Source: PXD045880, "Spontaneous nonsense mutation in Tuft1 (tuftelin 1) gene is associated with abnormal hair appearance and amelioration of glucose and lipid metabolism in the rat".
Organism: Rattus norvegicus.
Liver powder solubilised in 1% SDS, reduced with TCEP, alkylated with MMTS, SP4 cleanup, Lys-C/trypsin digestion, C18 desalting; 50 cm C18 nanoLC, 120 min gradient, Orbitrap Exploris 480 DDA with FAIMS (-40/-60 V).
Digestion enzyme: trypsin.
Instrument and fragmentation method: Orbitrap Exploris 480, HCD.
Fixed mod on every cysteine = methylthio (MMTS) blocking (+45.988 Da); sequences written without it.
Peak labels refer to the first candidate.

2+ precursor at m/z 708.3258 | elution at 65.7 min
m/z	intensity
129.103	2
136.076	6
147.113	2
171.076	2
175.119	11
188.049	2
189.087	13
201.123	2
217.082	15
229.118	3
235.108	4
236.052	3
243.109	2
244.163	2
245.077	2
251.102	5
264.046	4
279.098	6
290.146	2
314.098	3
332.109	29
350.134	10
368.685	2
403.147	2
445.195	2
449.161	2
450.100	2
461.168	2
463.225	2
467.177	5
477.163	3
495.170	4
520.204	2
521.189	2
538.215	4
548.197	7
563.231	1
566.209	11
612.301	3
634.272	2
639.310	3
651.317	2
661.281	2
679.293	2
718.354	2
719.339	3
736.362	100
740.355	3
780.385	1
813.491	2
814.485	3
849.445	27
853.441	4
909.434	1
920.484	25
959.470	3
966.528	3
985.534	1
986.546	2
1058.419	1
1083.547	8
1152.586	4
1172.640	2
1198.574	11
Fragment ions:
* 136.076 = imm. Y
* 175.119 = y1
* 189.087 = a2
* 217.082 = b2
* 235.108 = int YA
* 245.077 = int ED
* 251.102 = int SY
* 279.098 = int DY
* 290.146 = y2
* 314.098 = b3-H2O
* 332.109 = b3
* 350.134 = int DYA
* 368.685 = y6^2+
* 467.177 = a4
* 477.163 = b4-H2O
* 495.170 = b4
* 538.215 = a5
* 548.197 = b5-H2O
* 566.209 = b5
* 639.310 = y5
* 661.281 = b6-H2O
* 679.293 = b6
* 718.354 = y6-H2O
* 719.339 = y6-NH3
* 736.362 = y6
* 849.445 = y7
* 920.484 = y8
* 1083.547 = y9
* 1198.574 = y10
Assignment: SEDYALPSYVDR with an M+1 precursor (prob. 90%)
Molecular formula: C62H91N15O23
Theoretical neutral mass: 1413.6412 Da
Matched intensity: 80%
Bond coverage: 8 of 11
Neutral mass: 1414.637 Da (M+1 peak)
Order not fixed by the main ion series: S1-E2, S8-V10